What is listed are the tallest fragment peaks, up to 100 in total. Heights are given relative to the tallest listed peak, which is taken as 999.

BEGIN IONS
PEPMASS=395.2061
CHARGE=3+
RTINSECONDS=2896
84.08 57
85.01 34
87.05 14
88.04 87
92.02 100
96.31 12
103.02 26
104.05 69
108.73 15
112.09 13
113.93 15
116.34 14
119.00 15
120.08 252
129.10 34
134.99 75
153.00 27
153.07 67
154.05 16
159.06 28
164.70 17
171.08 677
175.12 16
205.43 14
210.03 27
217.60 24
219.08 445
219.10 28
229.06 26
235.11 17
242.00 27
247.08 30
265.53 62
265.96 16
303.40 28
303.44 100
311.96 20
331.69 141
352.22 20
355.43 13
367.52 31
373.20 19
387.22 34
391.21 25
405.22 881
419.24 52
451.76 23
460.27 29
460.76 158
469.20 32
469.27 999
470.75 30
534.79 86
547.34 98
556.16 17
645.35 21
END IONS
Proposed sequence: DMFSRPFRK
Confidence: 85%
Could also be: none of these 15%
Intensity explained: 47%; Bond coverage: 4 of 8; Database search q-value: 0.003; Protein match: Large ribosomal subunit protein eL21 (Dvir\GJ15013, B4LQQ0); Protein's organism: Drosophila virilis; Observed mass: 1182.596 Da; Residues whose order the peaks leave open: F3-S4, P6-K9
Fragment assignments: 84.08 (K-NH3 immonium) | 88.04 (a1) | 104.05 (M immonium) | 112.09 (R-NH3 immonium) | 120.08 (F immonium) | 129.10 (y1-H2O) | 219.08 (a2) | 229.06 (b2-H2O) | 235.11 (internal FS) | 247.08 (b2) | 352.22 (y5²⁺) | 387.22 (y6-NH3²⁺) | 391.21 (internal FSR) | 460.27 (y7-H2O²⁺) | 460.76 (y7-NH3²⁺) | 469.27 (y7²⁺) | 534.79 (y8²⁺) | 547.34 (y4)

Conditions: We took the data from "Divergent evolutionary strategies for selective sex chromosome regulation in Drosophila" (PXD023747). The sample was prepared from Drosophila virilis. Sample conditions: treatment: FLAG pull-down of MSL2vir-FLAG; extract: anti-FLAG affinity purification, on-bead tryptic digest. The protease used was trypsin. Data were collected with HCD fragmentation on Q Exactive HF.